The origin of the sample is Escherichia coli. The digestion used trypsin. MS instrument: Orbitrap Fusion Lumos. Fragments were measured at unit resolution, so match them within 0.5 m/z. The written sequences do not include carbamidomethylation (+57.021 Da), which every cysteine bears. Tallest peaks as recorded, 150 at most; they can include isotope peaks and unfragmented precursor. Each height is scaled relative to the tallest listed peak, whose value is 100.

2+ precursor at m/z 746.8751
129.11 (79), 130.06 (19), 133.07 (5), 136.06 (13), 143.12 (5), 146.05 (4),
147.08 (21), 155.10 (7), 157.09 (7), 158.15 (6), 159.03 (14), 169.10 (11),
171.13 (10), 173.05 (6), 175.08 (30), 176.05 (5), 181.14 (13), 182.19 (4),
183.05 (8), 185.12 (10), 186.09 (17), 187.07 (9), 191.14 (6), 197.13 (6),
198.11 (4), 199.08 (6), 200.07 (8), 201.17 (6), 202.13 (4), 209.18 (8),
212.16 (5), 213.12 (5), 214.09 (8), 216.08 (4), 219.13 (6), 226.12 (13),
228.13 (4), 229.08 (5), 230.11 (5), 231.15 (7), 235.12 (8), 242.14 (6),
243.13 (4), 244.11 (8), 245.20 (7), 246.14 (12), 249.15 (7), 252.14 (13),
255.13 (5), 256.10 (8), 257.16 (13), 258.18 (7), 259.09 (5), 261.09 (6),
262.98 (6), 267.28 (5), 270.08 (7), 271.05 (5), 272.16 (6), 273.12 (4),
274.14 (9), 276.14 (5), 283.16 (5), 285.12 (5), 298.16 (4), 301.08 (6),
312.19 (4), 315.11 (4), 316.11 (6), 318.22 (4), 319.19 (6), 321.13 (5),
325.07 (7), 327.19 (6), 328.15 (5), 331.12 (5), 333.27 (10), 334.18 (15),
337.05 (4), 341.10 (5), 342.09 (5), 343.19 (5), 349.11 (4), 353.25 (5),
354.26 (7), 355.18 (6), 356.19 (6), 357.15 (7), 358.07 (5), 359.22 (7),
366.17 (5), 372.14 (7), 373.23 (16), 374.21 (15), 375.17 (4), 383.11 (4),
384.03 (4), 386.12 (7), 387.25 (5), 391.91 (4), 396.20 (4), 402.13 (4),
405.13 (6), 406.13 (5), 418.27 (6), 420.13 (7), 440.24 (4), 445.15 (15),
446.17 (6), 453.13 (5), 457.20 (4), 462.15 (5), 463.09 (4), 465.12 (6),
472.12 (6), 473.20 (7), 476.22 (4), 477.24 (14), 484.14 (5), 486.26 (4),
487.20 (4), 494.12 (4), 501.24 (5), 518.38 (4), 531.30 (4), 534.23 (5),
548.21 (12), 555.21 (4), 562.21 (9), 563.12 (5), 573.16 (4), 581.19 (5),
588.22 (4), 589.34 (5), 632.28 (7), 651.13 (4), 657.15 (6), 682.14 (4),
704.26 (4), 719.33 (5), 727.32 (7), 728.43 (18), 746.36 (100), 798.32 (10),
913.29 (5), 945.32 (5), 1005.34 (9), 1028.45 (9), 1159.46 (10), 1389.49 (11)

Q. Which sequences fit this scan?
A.
1) (-17.03)-QPAGKDFAFAGSSVK - confident

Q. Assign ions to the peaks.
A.
- y1-H2O, 129.11
- y1, 147.08
- a2, 181.14
- b2-H2O, 191.14
- b2, 209.18
- y2-H2O, 228.13
- y2-NH3, 229.08
- y2, 246.14
- a3, 252.14
- b3-NH3, 262.98
- y3-NH3, 316.11
- b4-H2O, 319.19
- y3, 333.27
- b4, 337.05
- y4, 420.13
- b5, 465.12
- b9++, 473.20
- y5, 477.24
- y6, 548.21
- b6-H2O, 562.21
- b7, 727.32
- b8, 798.32
- b9, 945.32
- y10, 1028.45